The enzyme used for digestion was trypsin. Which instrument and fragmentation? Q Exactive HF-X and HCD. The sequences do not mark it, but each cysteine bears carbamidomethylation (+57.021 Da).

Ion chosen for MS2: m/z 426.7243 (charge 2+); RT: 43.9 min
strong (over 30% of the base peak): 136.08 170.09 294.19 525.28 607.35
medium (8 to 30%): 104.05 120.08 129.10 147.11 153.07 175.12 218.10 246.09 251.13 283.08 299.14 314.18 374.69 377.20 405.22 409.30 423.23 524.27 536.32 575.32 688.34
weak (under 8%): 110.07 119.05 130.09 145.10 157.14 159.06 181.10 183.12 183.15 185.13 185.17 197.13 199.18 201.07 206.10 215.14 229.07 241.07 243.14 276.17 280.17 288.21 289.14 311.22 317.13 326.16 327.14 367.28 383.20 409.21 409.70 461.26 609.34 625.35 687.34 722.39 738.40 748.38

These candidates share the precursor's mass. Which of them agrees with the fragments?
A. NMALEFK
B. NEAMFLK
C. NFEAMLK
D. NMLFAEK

The answer is A, NMALEFK. Per candidate, the matched b and y ions number 8 for A, 3 for B, 2 for C and 4 for D.

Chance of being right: 0.99
Annotation: imm M at 104.05; imm F at 120.08; y1-H2O at 129.10; y1-NH3 at 130.09; y1 at 147.11; a2 at 218.10; b2-NH3 at 229.07; b2 at 246.09; y2-H2O at 276.17; a3 at 289.14; y2 at 294.19; int ALE at 314.18; b3 at 317.13; y3-H2O at 405.22; y3 at 423.23; y4 at 536.32; y5 at 607.35; y6 at 738.40